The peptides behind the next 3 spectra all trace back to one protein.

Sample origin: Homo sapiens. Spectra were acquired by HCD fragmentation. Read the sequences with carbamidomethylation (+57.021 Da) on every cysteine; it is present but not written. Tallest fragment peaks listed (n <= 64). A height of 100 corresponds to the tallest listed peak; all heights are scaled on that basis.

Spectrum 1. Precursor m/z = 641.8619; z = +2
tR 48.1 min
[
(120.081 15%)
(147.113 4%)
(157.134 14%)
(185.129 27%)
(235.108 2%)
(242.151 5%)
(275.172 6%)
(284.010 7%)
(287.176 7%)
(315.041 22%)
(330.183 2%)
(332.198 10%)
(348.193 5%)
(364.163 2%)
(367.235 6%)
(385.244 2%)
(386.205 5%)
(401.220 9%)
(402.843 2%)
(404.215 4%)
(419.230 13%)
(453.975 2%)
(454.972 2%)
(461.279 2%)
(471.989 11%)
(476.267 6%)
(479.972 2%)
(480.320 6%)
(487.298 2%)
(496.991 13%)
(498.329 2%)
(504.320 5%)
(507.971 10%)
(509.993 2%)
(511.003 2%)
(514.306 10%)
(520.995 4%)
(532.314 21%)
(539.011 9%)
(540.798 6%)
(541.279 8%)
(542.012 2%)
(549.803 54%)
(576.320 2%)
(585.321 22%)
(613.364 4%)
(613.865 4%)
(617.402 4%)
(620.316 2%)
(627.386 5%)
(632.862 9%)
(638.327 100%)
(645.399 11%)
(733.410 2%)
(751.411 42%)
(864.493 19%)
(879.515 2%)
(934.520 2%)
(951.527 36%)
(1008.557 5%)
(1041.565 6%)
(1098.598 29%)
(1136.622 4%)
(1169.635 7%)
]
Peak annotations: y1 +K (147.113) | y2 +Q (275.172) | y3 +E (404.215) | y4 +H (541.279) | y5 +P (638.327) | y6 +L (751.411) | y7 +L (864.493) | y8 +S (951.527) | y8 2+ (476.267) | y9 +F (1098.598) | y9 2+ (549.803) | y10 +A (1169.635) | y10 2+ (585.321) | b2 +IA (185.129) | b3 +F (332.198) | b4 +S (419.230) | b5 +L (532.314) | b6 +L (645.399) | b8 +PH (879.515) | b9 +E (1008.557) | b10 +Q (1136.622) | y3-H2O (386.205) | y5-H2O (620.316) | y9-H2O 2+ (540.798) | y10-H2O 2+ (576.320) | b4-H2O (401.220) | b5-H2O (514.306) | b6-H2O (627.386) | a2 (157.134) | a5 (504.320) | a6 (617.402) | precursor-H2O 2+ (632.862) | int. FS (235.108) | int. FSL-H2O (330.183) | int. FSL (348.193) | int. PHE (364.163) | int. FSLL (461.279) | imm. F (120.081)
Peptide call: IAFSLLPHEQK [almost certain]

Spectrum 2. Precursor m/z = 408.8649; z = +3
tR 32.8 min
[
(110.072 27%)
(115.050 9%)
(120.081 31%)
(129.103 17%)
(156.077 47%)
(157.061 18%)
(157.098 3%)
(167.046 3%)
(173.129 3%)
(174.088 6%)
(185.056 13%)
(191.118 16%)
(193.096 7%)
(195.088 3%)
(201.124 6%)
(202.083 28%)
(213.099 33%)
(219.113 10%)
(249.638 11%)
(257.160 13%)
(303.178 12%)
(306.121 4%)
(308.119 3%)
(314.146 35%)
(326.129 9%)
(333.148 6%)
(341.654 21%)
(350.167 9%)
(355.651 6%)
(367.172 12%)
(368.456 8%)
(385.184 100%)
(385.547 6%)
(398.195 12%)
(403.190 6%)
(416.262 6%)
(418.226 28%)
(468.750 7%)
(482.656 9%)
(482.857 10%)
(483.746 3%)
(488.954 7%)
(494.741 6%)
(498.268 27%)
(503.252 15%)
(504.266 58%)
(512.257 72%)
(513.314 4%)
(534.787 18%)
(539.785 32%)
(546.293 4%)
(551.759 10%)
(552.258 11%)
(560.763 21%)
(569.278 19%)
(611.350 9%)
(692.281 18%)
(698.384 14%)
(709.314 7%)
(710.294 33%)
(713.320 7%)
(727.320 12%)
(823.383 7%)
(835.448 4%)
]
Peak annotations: y1 +H (156.077) | y2 +G (213.099) | y3 +T (314.146) | y4 +A (385.184) | y4 2+ (193.096) | y5 +I (498.268) | y5 2+ (249.638) | y6 +L (611.350) | y7 +S (698.384) | y8 +H (835.448) | y8 2+ (418.226) | y9 2+ +M (483.746) | y10 2+ +G (512.257) | y11 2+ +N (569.278) | b2 +SN (202.083) | b7 (727.320) | y2-H2O (195.088) | y4-H2O (367.172) | y10-H2O 2+ (503.252) | y11-NH3 2+ (560.763) | b2-NH3 (185.056) | b7-H2O (709.314) | b7-NH3 (710.294) | b7-NH3 2+ (355.651) | b8-NH3 (823.383) | a2 (174.088) | precursor-NH3 3+ (403.190) | int. SL-CO (173.129) | int. SL (201.124) | int. GMH (326.129) | imm. H (110.072)
Peptide call: SNGMHSLIATGH [almost certain]

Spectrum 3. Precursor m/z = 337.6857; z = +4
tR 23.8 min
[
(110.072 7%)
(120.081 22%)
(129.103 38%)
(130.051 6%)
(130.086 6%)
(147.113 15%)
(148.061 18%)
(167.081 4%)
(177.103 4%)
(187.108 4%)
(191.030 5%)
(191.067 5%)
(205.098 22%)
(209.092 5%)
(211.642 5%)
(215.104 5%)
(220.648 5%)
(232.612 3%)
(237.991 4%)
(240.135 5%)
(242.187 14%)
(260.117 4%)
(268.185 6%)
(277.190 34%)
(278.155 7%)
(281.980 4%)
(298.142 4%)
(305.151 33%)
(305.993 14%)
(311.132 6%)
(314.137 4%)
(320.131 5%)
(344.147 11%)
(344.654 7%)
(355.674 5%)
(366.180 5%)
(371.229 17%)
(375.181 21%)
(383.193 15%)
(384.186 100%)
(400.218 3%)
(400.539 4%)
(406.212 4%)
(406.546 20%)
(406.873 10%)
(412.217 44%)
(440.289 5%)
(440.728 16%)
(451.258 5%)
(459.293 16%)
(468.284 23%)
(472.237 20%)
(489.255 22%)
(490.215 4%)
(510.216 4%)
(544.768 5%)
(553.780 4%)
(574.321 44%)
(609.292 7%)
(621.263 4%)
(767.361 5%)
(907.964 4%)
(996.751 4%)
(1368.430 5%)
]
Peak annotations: y1 +K (147.113) | y2 +M (278.155) | y4 +GH (472.237) | y5 +H (609.292) | y5 2+ (305.151) | y6 2+ +T (355.674) | y7 +G (767.361) | y7 2+ (384.186) | y8 2+ +L (440.728) | y9 2+ +P (489.255) | y10 2+ +E (553.780) | y11 3+ +K (412.217) | b2 +IK (242.187) | b3 +E (371.229) | b4 +P (468.284) | y1-H2O (129.103) | y1-NH3 (130.086) | y7-H2O 2+ (375.181) | y10-H2O 2+ (544.768) | b4-NH3 (451.258) | a4 (440.289) | imm. H (110.072)
Peptide call: IKEPLGTHGHMK [almost certain]

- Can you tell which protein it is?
  Pre-rRNA-processing protein TSR1 homolog (TSR1, Q2NL82).

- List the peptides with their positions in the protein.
  IAFSLLPHEQK (580-590), SNGMHSLIATGH (672-683), IKEPLGTHGHMK (741-752).

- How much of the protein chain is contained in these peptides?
  The protein has 804 residues and they cover 35 of them (4%).